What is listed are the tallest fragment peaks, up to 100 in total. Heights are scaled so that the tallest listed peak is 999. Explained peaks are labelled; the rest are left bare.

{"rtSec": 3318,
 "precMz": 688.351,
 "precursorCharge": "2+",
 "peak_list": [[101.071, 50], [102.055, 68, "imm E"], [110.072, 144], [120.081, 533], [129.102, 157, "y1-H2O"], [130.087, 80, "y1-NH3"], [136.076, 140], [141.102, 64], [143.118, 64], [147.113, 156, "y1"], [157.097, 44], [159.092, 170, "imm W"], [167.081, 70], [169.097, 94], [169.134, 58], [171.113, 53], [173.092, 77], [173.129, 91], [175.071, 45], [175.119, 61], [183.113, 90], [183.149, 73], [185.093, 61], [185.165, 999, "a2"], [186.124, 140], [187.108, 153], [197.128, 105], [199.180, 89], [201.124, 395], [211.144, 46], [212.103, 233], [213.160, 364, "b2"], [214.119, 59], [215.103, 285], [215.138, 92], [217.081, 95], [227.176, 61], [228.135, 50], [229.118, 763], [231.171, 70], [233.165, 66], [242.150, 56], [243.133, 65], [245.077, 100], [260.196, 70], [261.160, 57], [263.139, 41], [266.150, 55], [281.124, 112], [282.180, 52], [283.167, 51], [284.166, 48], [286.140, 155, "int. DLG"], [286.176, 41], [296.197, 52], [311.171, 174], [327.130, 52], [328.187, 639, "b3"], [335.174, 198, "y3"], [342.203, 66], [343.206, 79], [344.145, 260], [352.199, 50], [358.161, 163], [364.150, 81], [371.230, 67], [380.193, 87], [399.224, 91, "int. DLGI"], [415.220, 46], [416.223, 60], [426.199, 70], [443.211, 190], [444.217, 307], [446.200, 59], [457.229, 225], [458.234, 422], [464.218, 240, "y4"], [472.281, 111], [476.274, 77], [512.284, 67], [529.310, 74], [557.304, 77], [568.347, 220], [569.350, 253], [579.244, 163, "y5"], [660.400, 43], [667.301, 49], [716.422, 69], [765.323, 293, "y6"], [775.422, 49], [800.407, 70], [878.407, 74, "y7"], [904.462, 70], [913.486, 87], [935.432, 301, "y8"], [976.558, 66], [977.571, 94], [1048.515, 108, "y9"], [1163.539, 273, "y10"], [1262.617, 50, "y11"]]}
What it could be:
1) LVDLGIWDEGMK (firm, 99%)
Modifications: none
Elemental formula: C62H98N14O19S
Calculated mass: 1374.6853 Da
Share of listed intensity explained: 33%
Cleavages seen: 10 of 11
Measured neutral mass: 1374.687 Da
Specificity: one end was not made by the enzyme
Residues the ladder does not order: G10-M11

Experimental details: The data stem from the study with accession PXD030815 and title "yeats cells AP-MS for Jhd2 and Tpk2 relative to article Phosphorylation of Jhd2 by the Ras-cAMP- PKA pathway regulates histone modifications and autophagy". The sample derives from Saccharomyces cerevisiae. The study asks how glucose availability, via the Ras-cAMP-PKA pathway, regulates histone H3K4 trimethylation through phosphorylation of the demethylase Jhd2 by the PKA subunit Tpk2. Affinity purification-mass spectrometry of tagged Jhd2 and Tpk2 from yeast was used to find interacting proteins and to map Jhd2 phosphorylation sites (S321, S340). The proteins underwent trypsin digestion. Setup: Q Exactive HF, HCD.